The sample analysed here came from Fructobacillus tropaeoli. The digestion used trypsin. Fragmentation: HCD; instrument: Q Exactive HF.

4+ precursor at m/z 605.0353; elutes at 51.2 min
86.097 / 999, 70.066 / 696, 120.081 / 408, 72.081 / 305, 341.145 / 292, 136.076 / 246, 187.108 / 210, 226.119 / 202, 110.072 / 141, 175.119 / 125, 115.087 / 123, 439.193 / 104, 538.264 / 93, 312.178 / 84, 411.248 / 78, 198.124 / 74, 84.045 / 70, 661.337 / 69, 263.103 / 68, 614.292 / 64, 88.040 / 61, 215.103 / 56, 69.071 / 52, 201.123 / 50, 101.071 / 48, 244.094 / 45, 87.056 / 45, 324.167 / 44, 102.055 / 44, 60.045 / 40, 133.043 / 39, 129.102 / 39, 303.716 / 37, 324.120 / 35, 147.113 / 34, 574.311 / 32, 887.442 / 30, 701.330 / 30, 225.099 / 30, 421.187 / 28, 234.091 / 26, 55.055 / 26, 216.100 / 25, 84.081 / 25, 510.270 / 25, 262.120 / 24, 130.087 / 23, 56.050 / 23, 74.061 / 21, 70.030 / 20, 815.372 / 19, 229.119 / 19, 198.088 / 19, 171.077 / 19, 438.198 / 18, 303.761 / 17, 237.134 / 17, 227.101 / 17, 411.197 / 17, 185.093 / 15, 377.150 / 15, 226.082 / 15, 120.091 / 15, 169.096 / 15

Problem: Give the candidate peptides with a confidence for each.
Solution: DVSHVYNFDIPQDPESYVHR
Estimated confidence: 0.99

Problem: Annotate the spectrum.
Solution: 60.045 is immonium S, 70.066 is immonium P, 72.081 is immonium V, 84.045 is immonium E-H2O, 86.097 is immonium L/I, 87.056 is immonium N, 88.040 is a1, 101.071 is immonium Q, 102.055 is immonium E, 110.072 is immonium H, 120.081 is immonium F, 136.076 is immonium Y, 175.119 is y1, 187.108 is a2, 198.124 is internal-PQ-CO, 201.123 is internal-DI-CO, 215.103 is b2, 216.100 is internal-QD-CO, 225.099 is internal-SH, 226.119 is internal-PQ, 227.101 is internal-PE, 229.119 is internal-DI, 237.134 is internal-HV, 244.094 is internal-QD, 262.120 is internal-NF, 263.103 is internal-FD, 312.178 is y2, 324.167 is internal-VSH, 341.145 is internal-PQD, 411.197 is a4, 411.248 is y3, 421.187 is b4-H2O, 438.198 is internal-PQDP, 439.193 is b4, 510.270 is a5, 538.264 is b5, 574.311 is y4, 614.292 is y10 2+, 661.337 is y5, 701.330 is b6, 815.372 is b7, 887.442 is y7

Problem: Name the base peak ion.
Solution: m/z 86.097 is labelled immonium L/I, which refers to the immonium ion of leucine or isoleucine.